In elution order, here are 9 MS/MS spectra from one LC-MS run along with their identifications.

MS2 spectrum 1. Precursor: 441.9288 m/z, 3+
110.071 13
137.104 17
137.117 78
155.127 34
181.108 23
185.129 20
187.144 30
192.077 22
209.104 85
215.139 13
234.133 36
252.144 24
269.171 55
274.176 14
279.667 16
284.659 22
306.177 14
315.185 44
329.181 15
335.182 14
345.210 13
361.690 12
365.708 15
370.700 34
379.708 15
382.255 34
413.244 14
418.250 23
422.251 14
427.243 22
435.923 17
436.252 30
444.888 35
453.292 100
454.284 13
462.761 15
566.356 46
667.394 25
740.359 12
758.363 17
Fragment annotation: 155.127 (y1 +K[Label:13C(6)15N(2)]) | 269.171 (y2 +N) | 382.255 (y3 +L) | 453.292 (y4 +A) | 413.244 (y8^2) | 418.250 (y12^3) | 209.104 (b2 +AH) | 345.210 (b3 +K[Label:13C(6)15N(2)]) | 329.181 (b7^2) | 379.708 (b8^2 +T) | 436.252 (b9^2 +I) | 137.117 (y1-18) | 252.144 (y2-17) | 284.659 (b6-18^2) | 370.700 (b8-18^2) | 427.243 (b9-18^2) | 462.761 (b10-18^2) | 181.108 (a2) | 435.923 (p-18^3) | 185.129 (internal IA) | 187.144 (internal TI-28) | 215.139 (internal TI) | 274.176 (internal HK[Label:13C(6)15N(2)]) | 110.071 (Imm-H)
Match: AHK[Label:13C(6)15N(2)]PGSATIALNK[Label:13C(6)15N(2)]
Conf.: 0.99
Mass error: +0.3 ppm; Precursor neutral mass: 1322.765 Da; Residues the ladder does not order: P4-G5, S6-A7

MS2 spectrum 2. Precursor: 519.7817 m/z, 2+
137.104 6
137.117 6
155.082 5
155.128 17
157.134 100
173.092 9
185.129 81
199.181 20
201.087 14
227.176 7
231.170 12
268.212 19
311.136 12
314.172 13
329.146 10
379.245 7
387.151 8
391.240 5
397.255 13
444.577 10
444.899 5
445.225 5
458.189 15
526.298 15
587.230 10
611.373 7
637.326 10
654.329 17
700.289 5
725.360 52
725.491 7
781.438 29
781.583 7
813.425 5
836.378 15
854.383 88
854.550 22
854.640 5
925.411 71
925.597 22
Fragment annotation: 155.128 (y1 +K[Label:13C(6)15N(2)]) | 268.212 (y2 +L) | 397.255 (y3 +E) | 526.298 (y4 +E) | 185.129 (b2 +LA) | 314.172 (b3 +E) | 137.117 (y1-18) | 379.245 (y3-18) | 637.326 (y5-17) | 157.134 (a2) | 311.136 (internal EAQ-18) | 329.146 (internal EAQ) | 387.151 (internal QEE) | 458.189 (internal EAQE)
Match: LAEAQEELK[Label:13C(6)15N(2)]
Conf.: 0.99
Mass error: +0.4 ppm; Precursor neutral mass: 1037.549 Da; Residues the ladder does not order: L1-A2, A4-Q5

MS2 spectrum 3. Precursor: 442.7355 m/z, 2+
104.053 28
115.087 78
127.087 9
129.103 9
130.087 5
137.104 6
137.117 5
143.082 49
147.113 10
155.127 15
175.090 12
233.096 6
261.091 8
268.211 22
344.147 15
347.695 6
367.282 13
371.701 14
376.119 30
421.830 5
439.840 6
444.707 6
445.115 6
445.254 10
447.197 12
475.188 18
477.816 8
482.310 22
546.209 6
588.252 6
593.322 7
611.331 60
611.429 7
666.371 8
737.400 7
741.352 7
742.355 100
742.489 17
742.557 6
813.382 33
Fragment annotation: 155.127 (y1 +K[Label:13C(6)15N(2)]) | 268.211 (y2 +L) | 367.282 (y3 +V) | 482.310 (y4 +D) | 371.701 (y6^2 +ME) | 143.082 (b2 +AA) | 137.117 (y1-18) | 115.087 (a2) | 233.096 (internal ME-28) | 261.091 (internal ME) | 344.147 (internal EDV) | 376.119 (internal MED) | 475.188 (internal MEDV) | 104.053 (Imm-M)
Match: AAMEDVLK[Label:13C(6)15N(2)]
Conf.: 0.99
Mass error: -0.0 ppm; Precursor neutral mass: 883.456 Da; Residues the ladder does not order: M3-E4

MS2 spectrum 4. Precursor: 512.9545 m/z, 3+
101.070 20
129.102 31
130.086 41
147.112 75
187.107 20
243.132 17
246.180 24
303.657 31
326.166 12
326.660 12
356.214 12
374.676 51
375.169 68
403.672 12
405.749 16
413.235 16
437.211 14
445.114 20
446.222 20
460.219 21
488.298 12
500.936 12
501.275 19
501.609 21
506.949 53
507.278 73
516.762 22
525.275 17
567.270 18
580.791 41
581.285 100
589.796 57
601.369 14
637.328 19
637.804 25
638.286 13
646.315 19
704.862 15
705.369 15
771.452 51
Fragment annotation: 147.112 (y1 +K) | 246.180 (y2 +V) | 326.166 (b5^2) | 525.275 (b9^2) | 589.796 (b10^2 +E) | 129.102 (y1-18) | 130.086 (y1-17) | 374.676 (b6-18^2) | 375.169 (b6-17^2) | 460.219 (b8-17^2) | 516.762 (b9-17^2) | 580.791 (b10-18^2) | 581.285 (b10-17^2) | 637.328 (b11-18^2) | 101.070 (a1) | 506.949 (p-18^3) | 507.278 (p-17^3) | 243.132 (internal IE) | 356.214 (internal IIE) | 413.235 (internal GIIE)
Match: QTQRHN[Deamidated]GIIELVK
Conf.: 0.90
Other candidates: QTQ[Deamidated]RHNGIIELVK - 0.05
Localization is not certain.
Mass error: -0.2 ppm; Precursor neutral mass: 1535.842 Da; Residues the ladder does not order: Q1-H5, N6-I9

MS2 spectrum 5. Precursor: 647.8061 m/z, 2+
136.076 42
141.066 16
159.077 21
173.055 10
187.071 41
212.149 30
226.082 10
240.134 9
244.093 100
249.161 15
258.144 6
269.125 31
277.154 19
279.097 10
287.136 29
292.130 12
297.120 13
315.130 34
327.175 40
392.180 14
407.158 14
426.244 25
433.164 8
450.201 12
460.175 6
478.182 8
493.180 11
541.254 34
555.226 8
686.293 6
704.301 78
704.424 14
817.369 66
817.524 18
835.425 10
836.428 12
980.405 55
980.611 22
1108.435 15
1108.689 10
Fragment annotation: 212.149 (y2 +GK[Label:13C(6)15N(2)]) | 327.175 (y3 +D) | 426.244 (y4 +V) | 187.071 (b2 +AD) | 244.093 (b3 +G) | 315.130 (b4 +A) | 226.082 (b3-18) | 297.120 (b4-18) | 159.077 (a2) | 287.136 (a4) | 173.055 (internal DG) | 249.161 (internal YL-28) | 277.154 (internal YL) | 279.097 (internal YD) | 292.130 (internal GAY) | 392.180 (internal LYD) | 407.158 (internal DGAY) | 136.076 (Imm-Y)
Match: ADGAYLYDVDGK[Label:13C(6)15N(2)]
Conf.: 0.99
Mass error: +0.6 ppm; Precursor neutral mass: 1293.598 Da; Residues the ladder does not order: A1-D2, Y5-D8, G11-K12

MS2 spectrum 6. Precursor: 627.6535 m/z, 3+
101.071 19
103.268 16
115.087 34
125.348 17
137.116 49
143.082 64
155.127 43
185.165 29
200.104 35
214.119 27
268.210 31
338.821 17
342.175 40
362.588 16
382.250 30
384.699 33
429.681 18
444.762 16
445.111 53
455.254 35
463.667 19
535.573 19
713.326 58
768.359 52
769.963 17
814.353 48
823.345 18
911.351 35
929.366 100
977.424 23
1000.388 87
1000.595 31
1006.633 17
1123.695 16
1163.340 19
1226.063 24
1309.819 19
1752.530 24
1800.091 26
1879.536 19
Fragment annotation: 155.127 (y1 +K[Label:13C(6)15N(2)]) | 268.210 (y2 +L) | 382.250 (y3 +N) | 143.082 (b2 +AA) | 214.119 (b3 +A) | 342.175 (b4 +Q) | 455.254 (b5 +L) | 137.116 (y1-18) | 115.087 (a2) | 101.071 (Imm-Q)
Match: AAAQLQQGLADTSDENLK[Label:13C(6)15N(2)]
Conf.: 0.90
Mass error: +1.1 ppm; Precursor neutral mass: 1879.939 Da; Residues the ladder does not order: Q6-E15

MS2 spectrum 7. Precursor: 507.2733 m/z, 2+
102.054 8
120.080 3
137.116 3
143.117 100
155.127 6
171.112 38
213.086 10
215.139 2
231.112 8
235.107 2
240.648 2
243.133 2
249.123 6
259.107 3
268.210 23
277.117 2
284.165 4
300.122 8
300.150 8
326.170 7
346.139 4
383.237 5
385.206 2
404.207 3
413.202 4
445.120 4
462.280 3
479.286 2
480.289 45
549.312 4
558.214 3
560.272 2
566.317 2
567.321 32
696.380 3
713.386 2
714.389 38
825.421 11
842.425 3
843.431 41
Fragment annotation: 155.127 (y1 +K[Label:13C(6)15N(2)]) | 268.210 (y2 +L) | 383.237 (y3 +D) | 480.289 (y4 +P) | 240.648 (y4^2) | 567.321 (y5 +S) | 284.165 (y5^2) | 714.389 (y6 +F) | 843.431 (y7 +E) | 171.112 (b2 +GL) | 137.116 (y1-18) | 462.280 (y4-18) | 549.312 (y5-18) | 696.380 (y6-18) | 825.421 (y7-18) | 143.117 (a2) | 213.086 (internal PD) | 215.139 (internal LE-28) | 235.107 (internal FS) | 243.133 (internal LE) | 249.123 (internal EF-28) | 259.107 (internal EF-18) | 277.117 (internal EF) | 300.122 (internal SPD) | 326.170 (internal PDL) | 413.202 (internal SPDL) | 102.054 (Imm-E) | 120.080 (Imm-F)
Match: GLEFSPDLK[Label:13C(6)15N(2)]
Conf.: 0.99
Mass error: -0.0 ppm; Precursor neutral mass: 1012.532 Da; Residues the ladder does not order: G1-L2

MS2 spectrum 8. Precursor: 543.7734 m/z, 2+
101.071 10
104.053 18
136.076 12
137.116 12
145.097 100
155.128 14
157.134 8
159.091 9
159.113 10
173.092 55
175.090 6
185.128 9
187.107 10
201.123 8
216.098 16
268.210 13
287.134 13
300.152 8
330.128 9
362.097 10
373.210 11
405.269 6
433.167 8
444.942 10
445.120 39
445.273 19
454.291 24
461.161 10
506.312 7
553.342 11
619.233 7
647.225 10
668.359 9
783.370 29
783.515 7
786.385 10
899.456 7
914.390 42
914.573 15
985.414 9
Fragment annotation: 155.128 (y1 +K[Label:13C(6)15N(2)]) | 268.210 (y2 +L) | 454.291 (y3 +W) | 553.342 (y4 +V) | 173.092 (b2 +TA) | 137.116 (y1-18) | 914.390 (b8-18) | 145.097 (a2) | 330.128 (internal DDV) | 362.097 (internal MDD) | 104.053 (Imm-M) | 159.091 (Imm-W)
Match: TAMDDVWLK[Label:13C(6)15N(2)]
Conf.: 0.99
Mass error: +1.4 ppm; Precursor neutral mass: 1085.532 Da; Residues the ladder does not order: T1-A2, M3-D5

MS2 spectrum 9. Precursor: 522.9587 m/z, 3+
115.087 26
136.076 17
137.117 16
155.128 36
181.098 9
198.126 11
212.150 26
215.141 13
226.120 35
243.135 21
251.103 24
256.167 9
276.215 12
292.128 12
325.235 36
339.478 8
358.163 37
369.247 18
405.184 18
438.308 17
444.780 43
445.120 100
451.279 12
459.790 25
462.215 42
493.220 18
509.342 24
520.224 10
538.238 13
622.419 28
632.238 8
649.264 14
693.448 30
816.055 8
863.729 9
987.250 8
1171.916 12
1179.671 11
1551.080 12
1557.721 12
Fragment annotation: 155.128 (y1 +K[Label:13C(6)15N(2)]) | 212.150 (y2 +G) | 325.235 (y3 +L) | 438.308 (y4 +I) | 509.342 (y5 +A) | 622.419 (y6 +L) | 693.448 (y7 +A) | 459.790 (y9^2 +PQ) | 243.135 (b2 +IE) | 358.163 (b3 +D) | 649.264 (b5 +YQ) | 137.117 (y1-18) | 451.279 (y9-17^2) | 632.238 (b5-17) | 215.141 (a2) | 292.128 (internal YQ) | 369.247 (internal ALAI) | 136.076 (Imm-Y)
Match: IEDYQPQALAILGK[Label:13C(6)15N(2)]
Conf.: 0.99
Mass error: -0.1 ppm; Precursor neutral mass: 1565.854 Da; Residues the ladder does not order: I1-E2, Y4-Q5, P6-Q7

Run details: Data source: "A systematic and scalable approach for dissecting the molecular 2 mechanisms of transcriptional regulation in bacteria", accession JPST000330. The biological source of the sample is Escherichia coli. The study combines massively parallel reporter assays, DNA affinity chromatography with SILAC mass spectrometry, and information-theoretic modelling to dissect bacterial promoters in Escherichia coli. Promoter DNA regions, such as those of dgoR and purT, are used as baits to identify the transcription factors that bind them, with scrambled DNA as a control. SILAC-labelled E. coli lysates were enriched for proteins binding immobilised promoter DNA versus scrambled DNA, digested and analysed by LC-MS/MS on an LTQ Orbitrap Elite. Proteins were subjected to digestion with trypsin. Run on LTQ Orbitrap Elite, fragmented with HCD.